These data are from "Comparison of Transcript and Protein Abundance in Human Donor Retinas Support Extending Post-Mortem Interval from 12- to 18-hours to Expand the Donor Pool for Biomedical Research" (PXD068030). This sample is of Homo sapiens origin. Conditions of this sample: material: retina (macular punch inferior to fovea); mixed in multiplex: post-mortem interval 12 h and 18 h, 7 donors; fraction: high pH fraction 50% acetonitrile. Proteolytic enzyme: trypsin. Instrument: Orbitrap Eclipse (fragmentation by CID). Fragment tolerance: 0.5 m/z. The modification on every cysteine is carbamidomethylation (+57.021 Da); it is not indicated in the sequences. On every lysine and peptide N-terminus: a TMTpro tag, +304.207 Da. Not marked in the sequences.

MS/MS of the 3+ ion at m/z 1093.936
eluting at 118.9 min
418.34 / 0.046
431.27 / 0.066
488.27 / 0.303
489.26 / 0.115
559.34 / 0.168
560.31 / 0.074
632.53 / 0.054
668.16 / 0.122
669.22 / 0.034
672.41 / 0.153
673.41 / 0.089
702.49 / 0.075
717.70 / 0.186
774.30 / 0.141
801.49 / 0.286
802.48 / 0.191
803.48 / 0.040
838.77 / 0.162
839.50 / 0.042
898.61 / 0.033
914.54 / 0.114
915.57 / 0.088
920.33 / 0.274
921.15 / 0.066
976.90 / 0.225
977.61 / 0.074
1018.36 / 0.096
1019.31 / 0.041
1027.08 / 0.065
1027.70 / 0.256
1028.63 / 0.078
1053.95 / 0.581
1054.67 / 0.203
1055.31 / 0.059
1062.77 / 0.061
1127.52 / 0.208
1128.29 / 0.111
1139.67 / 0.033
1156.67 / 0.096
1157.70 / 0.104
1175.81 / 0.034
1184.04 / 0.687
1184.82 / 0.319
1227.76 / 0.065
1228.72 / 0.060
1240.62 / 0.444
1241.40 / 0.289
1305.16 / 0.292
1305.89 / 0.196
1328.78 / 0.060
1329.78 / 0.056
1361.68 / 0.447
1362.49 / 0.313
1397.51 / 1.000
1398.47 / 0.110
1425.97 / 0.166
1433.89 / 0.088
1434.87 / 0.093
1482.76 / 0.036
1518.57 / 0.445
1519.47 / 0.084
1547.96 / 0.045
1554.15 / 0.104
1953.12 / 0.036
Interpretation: IGVGAPVYMAAVLEYLTAEILELAGNAAR, 99%
Elemental formula: C143[13C]7H244N34[15N]2O43S; Monoisotopic mass: 3278.7909 Da; Matched intensity: 60%; Backbone bonds with an ion: 18 of 28; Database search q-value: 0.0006; Measured neutral mass: 3278.786 Da; Order not fixed by the main ion series: G2-A5, P6-V7, Y8-A10, L13-E14, N26-R29
Peak annotations: b1 418.34; y4 431.27; y5 488.27; y5+i 489.26; y6 559.34; y6+i 560.31; b10^2 632.53; b11^2 668.16; y7 672.41; b5 702.49; b12^2 717.70; y8 801.49; y8+i 802.48; b14^2 838.77; b7 898.61; y9 914.54; b15^2 920.33; b16^2 976.90; b17-H2O^2 1018.36; b17^2 1027.08; y10 1027.70; y10+i 1028.63; b18-H2O^2 1053.95; b18^2 1062.77; b19^2 1127.52; y11-NH3 1139.67; y11 1156.67; b20^2 1184.04; y12 1227.76; y12+i 1228.72; b21^2 1240.62; b22^2 1305.16; y13 1328.78; y13+i 1329.78; b23^2 1361.68; b12 1433.89; b12+i 1434.87